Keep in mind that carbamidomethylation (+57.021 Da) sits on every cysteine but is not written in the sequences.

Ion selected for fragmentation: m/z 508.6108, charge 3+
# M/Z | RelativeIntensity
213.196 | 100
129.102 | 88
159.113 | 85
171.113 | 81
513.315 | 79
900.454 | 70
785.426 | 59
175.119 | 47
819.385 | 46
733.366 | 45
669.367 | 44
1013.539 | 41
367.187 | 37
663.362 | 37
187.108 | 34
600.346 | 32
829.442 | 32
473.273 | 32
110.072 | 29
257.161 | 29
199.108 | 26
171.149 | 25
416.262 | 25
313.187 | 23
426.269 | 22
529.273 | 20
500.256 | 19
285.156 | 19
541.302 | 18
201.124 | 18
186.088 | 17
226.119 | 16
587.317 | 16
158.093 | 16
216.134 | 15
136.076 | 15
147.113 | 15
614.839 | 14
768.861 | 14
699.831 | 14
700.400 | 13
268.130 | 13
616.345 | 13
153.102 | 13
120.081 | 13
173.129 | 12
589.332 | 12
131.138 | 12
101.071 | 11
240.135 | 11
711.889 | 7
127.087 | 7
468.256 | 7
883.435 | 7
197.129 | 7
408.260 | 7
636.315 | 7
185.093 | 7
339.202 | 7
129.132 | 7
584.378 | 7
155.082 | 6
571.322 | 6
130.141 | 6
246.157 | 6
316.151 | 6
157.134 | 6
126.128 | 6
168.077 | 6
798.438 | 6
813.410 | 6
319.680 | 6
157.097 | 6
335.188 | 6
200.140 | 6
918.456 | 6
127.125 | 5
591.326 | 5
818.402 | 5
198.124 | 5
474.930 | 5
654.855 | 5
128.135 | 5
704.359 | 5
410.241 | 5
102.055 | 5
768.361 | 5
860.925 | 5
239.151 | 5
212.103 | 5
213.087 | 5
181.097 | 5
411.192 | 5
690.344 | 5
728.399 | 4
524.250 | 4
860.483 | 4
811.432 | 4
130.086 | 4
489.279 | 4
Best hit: TPPSKLN[Deamidated]GQSPGLAR
Estimated probability: 99%
Mods: deamidation on N7; Precursor mass error: +0.1 ppm; Intensity explained: 38%; Bonds covered: 13 of 14; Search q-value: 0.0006; Species: Homo sapiens
Fragment ions: 171.113 a2, 513.315 y5, 900.454 y9, 785.426 y8, 175.119 y1, 1013.539 y10, 663.362 y13^2, 600.346 y6, 257.161 y5^2, 199.108 b2, 416.262 y4, 313.187 PSK internal, 426.269 PSKL internal, 541.302 PSKLN[Deamidated] internal, 158.093 y1-NH3, 614.839 y12^2, 101.071 immonium Q, 711.889 y14^2, 883.435 y9-NH3, 339.202 PGLA internal, 571.322 y11^2, 246.157 y2, 474.930 y14^3, 654.855 y13-NH3^2, 410.241 PPSK internal, 181.097 b2-H2O, 728.399 y7

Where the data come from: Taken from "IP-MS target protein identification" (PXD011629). Monoclonal antibodies were used to immunoprecipitate their target proteins from cell culture extracts, maize or zebrafish tissue lysates. The specific bands, identified by comparison with a negative antibody control on SDS-PAGE and Western blot, were excised and analysed by LC-MS/MS to identify the antigen. Antibody cross-linked to CNBr-activated Sepharose 4B, pull-down from membrane or nuclear extracts; target band excised from Coomassie-stained SDS-PAGE, in-gel digested; LC-MS/MS on Q Exactive or LTQ Orbitrap Velos. Recorded for this sample: material: SDS-PAGE gel band of immunoprecipitate; treatment: immunoprecipitation with monoclonal antibody; extract: antibody pull-down, in-gel digest. Proteolysis: trypsin. Fragmented using HCD.